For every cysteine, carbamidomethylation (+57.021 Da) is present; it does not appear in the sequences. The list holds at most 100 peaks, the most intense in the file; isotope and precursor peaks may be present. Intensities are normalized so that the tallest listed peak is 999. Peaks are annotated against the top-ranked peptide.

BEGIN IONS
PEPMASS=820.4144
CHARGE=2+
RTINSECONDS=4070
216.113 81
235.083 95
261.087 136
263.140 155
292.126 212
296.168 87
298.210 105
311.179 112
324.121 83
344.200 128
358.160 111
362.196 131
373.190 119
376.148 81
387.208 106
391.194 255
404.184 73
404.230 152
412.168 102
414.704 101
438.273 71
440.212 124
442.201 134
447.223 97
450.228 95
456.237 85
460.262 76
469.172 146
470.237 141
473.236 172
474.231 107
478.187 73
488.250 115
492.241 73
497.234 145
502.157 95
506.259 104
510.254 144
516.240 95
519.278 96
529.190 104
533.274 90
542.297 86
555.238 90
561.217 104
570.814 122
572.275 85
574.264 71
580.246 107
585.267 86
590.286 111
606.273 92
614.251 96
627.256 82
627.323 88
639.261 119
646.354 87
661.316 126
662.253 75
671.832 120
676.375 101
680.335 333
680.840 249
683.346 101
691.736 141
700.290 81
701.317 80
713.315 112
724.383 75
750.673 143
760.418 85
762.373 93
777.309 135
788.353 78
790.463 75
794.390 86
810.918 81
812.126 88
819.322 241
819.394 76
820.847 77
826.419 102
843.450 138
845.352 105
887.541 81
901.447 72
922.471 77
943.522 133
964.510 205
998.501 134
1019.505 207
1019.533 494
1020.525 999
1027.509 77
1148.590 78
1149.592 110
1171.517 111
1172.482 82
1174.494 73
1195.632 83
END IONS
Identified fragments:
* 404.23 = y3
* 922.47 = y8
* 1019.53 = y9
* 1148.59 = y10
* 263.14 = b2
* 391.19 = b3
* 492.24 = b4
* 387.21 = y3-NH3
* 680.34 = y12-H2O^2
* 762.37 = y13-NH3^2
* 373.19 = b3-H2O
* 474.23 = b4-H2O
* 701.32 = b6-NH3
* 680.84 = y12-H2O^2 isotope
* 1149.59 = y10 isotope
Sequence: VYQTEPAGIYNAWK (confidence 90%)
Molecular formula: C77H110N18O22 | Mass error: +6.1 ppm | Share of listed intensity explained: 20% | Backbone bonds with an ion: 6 of 13 | Organism: Schizosaccharomyces pombe | Neutral mass: 1638.814 Da | Order not shown by the fragments: V1-Y2, A7-N11, A12-K14

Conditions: The sample originates from Schizosaccharomyces pombe 927. Sample details: material: mitochondria; extract: anti-cMyc immunoprecipitate. Cleaved with trypsin. The experiment used timsTOF Pro as its mass spectrometer.